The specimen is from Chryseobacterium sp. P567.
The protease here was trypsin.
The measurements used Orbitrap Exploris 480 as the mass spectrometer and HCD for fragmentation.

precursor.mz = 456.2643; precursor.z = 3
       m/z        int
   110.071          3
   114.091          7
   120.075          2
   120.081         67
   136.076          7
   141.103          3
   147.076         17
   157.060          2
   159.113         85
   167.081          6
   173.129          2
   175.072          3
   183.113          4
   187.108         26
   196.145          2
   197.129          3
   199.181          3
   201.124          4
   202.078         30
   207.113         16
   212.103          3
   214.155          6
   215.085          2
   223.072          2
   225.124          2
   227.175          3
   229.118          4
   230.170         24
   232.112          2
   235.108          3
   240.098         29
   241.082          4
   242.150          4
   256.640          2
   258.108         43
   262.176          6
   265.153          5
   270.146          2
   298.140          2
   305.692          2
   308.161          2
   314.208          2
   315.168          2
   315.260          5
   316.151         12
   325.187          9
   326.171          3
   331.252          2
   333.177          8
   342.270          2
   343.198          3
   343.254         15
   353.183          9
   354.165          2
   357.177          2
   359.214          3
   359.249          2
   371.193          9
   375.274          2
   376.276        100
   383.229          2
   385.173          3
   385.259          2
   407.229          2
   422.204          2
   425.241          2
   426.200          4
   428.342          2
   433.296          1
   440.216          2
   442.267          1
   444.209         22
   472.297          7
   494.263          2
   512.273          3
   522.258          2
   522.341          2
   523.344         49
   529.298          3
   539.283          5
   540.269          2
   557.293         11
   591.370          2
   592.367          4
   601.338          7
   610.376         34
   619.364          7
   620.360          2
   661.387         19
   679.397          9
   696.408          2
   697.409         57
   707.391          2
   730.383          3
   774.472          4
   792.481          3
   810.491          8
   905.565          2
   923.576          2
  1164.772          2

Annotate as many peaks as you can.
376.276 is y1 +K(tmt) | 523.344 is y2 +F | 262.176 is y2^2+ | 610.376 is y3 +S | 305.692 is y3^2+ | 697.409 is y4 +S | 810.491 is y5 +L | 923.576 is y6 +I | 187.108 is b2 +SV | 316.151 is b3 +E | 444.209 is b4 +Q | 557.293 is b5 +I | 359.249 is y1-NH3 | 592.367 is y3-H2O | 679.397 is y4-H2O | 792.481 is y5-H2O | 905.565 is y6-H2O | 298.140 is b3-H2O | 426.200 is b4-H2O | 539.283 is b5-H2O | 540.269 is b5-NH3 | 159.113 is a2 | 529.298 is a5 | 147.076 is internal SS-CO | 157.060 is internal SS-H2O | 173.129 is internal LS-CO | 175.072 is internal SS | 183.113 is internal LS-H2O | 199.181 is internal IL-CO | 201.124 is internal LS | 207.113 is internal SF-CO | 214.155 is internal QI-CO | 227.175 is internal IL | 229.118 is internal VE | 235.108 is internal SF | 240.098 is internal EQ-H2O | 242.150 is internal QI | 258.108 is internal EQ | 314.208 is internal ILS | 353.183 is internal EQI-H2O | 357.177 is internal VEQ | 371.193 is internal EQI | 442.267 is internal QILS | 120.081 is imm. F | 230.170 is intact tag

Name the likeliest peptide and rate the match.
SVEQILSSFK(tmt), 99%

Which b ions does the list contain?
b2, b3, b4 and b5.

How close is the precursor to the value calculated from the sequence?
The theoretical value, m/z 456.2642, yields a relative error of +0.3 ppm.